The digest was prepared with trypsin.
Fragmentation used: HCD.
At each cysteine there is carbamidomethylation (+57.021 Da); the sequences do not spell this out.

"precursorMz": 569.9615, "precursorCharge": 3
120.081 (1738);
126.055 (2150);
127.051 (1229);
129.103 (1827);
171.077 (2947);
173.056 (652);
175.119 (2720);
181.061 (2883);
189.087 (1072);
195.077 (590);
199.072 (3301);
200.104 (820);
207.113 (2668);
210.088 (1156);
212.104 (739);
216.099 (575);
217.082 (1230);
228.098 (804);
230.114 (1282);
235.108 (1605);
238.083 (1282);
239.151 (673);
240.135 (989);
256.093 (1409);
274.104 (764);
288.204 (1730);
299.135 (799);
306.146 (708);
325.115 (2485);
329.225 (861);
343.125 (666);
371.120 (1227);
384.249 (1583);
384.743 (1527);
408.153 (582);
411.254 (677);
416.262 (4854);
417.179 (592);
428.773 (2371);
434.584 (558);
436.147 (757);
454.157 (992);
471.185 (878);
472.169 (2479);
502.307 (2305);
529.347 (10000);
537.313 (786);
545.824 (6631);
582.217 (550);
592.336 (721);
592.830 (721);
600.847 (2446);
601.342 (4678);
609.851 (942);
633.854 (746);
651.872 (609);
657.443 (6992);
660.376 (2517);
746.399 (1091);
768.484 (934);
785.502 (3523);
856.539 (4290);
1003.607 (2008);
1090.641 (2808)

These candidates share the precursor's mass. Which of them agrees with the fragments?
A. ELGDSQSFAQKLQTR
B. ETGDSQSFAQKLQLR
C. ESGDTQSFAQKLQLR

C = ESGDTQSFAQKLQLR. b and y ion matches: 1 for A, 14 for B and 18 for C.

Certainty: 0.99
Assignments: y4 529.347, y5 657.443, y9^2 545.824, y3 416.262, y10-NH3^2 601.342, y7 856.539, y6 785.502, b2-H2O 199.072, y9 1090.641, y1 175.119, int. SF-CO 207.113, y11^2 660.376, b5-H2O 472.169, y10-H2O^2 600.847, y7^2 428.773, y8^2 502.307, y8 1003.607, imm(F) 120.081, y2 288.204, int. SF 235.108, y6-NH3^2 384.743, b3-H2O 256.093, int. TQ 230.114, b2 217.082, b4-H2O 371.120, y13^2 746.399, a2 189.087, y10^2 609.851, y5^2 329.225, int. AQ 200.104, y9-NH3^2 537.313, b3 274.104, int. TQ-H2O 212.104, int. SFA 306.146, int. GD 173.056, int. QS 216.099